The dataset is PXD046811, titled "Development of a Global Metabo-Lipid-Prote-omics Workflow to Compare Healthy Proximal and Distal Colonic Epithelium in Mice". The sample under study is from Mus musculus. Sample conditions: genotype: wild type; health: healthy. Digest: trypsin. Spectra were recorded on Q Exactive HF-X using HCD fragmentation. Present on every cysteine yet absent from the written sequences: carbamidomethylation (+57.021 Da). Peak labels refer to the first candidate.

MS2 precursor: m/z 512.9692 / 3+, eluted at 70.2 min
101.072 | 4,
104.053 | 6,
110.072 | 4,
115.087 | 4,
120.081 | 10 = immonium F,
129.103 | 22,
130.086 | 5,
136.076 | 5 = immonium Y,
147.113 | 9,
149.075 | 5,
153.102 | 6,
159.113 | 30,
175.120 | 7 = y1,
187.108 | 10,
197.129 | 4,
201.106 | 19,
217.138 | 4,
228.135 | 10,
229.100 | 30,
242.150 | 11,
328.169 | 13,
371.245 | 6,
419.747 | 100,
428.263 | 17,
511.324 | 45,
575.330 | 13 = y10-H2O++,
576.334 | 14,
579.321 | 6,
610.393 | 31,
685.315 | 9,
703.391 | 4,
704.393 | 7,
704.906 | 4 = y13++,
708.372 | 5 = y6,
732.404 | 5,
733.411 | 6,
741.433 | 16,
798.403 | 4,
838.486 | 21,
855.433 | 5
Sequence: KGLAALKFEGAIYR
Estimated probability: 0.90
Other candidates: -
Modified residues: none
Elemental formula: C72H117N19O18
Intensity explained: 8%
Bond coverage: 3 of 13
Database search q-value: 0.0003
From protein: Trifunctional purine biosynthetic protein adenosine-3 (Gart, Q64737)
Location: 405-418
Taxon: Mus musculus
Measured neutral mass: 1535.886 Da
Order not fixed by the main ion series: G2-F8, E9-Y13